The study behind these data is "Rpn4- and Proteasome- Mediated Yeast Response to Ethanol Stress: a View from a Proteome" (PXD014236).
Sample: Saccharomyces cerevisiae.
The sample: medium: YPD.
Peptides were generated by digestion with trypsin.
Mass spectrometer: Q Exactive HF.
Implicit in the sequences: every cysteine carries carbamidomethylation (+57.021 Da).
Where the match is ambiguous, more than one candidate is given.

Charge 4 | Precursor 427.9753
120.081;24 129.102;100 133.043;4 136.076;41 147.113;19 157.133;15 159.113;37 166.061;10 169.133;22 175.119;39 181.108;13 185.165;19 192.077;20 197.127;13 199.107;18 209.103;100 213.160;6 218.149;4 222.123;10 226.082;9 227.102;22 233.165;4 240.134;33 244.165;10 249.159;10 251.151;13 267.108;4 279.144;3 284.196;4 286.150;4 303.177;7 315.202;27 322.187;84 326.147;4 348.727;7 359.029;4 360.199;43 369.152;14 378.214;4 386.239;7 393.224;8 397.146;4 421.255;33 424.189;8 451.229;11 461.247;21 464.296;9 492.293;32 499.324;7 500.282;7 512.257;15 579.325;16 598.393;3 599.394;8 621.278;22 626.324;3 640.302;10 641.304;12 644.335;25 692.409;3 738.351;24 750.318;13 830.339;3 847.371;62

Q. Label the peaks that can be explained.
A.
175.12	y1 +R
303.18	y2 +Q
360.20	y3 +G
461.25	y4 +T
621.28	y5 +C
750.32	y6 +E
847.37	y7 +P
424.19	y7^2
209.10	b2 +AH
322.19	b3 +L
421.26	b4 +V
492.29	b5 +A
512.26	b14^3
286.15	y2-17
222.12	y4-18^2
830.34	y7-17
181.11	a2
464.30	a5
185.17	int(LV-28)
199.11	int(PE-28)
213.16	int(LV)
227.10	int(PE)
251.15	int(HL)
284.20	int(LVA)
133.04	C(cam) immonium

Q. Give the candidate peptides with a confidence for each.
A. AHLVAIEKPECTGQR (confident)

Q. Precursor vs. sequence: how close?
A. Error in ppm: -0.3 (calculated m/z 427.9754).

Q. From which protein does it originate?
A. NADPH-dependent aldehyde reductase ARI1 (ARI1, P53111), residues 252 to 266.

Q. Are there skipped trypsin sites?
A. There are none.